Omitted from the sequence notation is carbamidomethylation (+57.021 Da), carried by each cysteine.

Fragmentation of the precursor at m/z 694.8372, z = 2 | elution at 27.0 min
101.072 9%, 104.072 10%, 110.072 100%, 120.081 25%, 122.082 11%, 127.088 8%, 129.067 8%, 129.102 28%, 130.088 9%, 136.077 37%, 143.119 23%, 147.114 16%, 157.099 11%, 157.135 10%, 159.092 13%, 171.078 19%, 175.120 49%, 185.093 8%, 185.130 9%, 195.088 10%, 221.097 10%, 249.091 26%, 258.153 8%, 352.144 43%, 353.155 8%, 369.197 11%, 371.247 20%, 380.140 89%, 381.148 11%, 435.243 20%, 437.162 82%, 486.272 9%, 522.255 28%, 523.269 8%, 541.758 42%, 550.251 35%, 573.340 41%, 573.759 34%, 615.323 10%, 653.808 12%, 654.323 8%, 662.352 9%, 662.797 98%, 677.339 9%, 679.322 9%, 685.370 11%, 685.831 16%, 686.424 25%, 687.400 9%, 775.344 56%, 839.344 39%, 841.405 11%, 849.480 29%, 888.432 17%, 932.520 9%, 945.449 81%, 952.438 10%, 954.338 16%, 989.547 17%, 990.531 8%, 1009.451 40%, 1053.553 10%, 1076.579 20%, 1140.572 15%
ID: M(+15.99)TSGM(+15.99)YLGEIVR, 99%
Mods: oxidation on M1 and oxidation on M5
Calculated monoisotopic mass: 1387.6476 Da
Mass error: +8.8 ppm
Matched intensity: 20%
Backbone bonds with an ion: 6 of 11
Source protein: Hexokinase HKDC1 (HKDC1, Q2TB90)
Protein positions: 743-754
Protein's organism: Homo sapiens
Observed mass: 1387.660 Da
Peak labels:
immonium Y: 136.077
y1: 175.120
b2-CH4SO: 185.093
a2: 221.097
b2: 249.091
y5: 573.340
parent-H2O²⁺: 685.831
y6: 686.424
y7: 849.480
y8-CH4SO: 932.520
y9-CH4SO: 989.547
y9: 1053.553
y10-CH4SO: 1076.579
y10: 1140.572

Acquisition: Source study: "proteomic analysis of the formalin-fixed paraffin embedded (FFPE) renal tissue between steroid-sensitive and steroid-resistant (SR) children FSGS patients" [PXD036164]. This sample is of Homo sapiens origin. Sample conditions: material: kidney biopsy, formalin-fixed paraffin-embedded; clinical group: focal segmental glomerulosclerosis (children). Proteins were proteolysed with trypsin. The peptide ions were fragmented by HCD; the mass spectrometer was Q Exactive HF.